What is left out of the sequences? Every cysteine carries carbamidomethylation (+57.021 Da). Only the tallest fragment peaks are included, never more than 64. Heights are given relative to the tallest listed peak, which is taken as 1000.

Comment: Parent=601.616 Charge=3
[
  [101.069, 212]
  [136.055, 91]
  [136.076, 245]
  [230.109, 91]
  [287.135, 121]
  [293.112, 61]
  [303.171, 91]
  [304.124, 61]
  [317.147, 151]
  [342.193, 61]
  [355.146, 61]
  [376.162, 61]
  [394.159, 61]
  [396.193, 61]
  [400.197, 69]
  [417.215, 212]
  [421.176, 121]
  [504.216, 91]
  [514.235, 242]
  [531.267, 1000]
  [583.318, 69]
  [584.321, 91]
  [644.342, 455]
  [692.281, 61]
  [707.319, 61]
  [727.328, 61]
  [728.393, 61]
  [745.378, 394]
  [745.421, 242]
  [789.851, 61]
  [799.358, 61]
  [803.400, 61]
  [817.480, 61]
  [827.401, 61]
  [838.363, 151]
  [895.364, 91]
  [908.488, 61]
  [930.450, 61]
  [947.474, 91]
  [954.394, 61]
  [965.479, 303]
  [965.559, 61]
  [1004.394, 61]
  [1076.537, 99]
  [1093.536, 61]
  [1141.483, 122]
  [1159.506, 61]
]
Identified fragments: {"417.215": "y4", "531.267": "y5", "644.342": "y6", "965.479": "y9", "1093.536": "y10", "317.147": "b3", "838.363": "b7", "895.364": "b8", "1159.506": "b10", "400.197": "y4-NH3", "514.235": "y5-NH3", "947.474": "y9-H2O", "799.358": "y14-NH3++", "692.281": "b6-H2O", "1141.483": "b10-H2O", "287.135": "internal-TQG", "293.112": "internal-YE", "394.159": "internal-YET", "136.076": "imm Y"}
Possible sequences:
1) STQYETQGYTINNAGR, probable, 90%
Molecular formula: C75H115N23O29; Backbone bonds with an ion: 7 of 15; Neutral mass: 1801.826 Da

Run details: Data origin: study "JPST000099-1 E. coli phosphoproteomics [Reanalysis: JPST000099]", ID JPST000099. Species sampled: Escherichia coli. The sample: extract: phosphopeptide enrichment. The protease here was trypsin. Instrument used: TripleTOF 5600.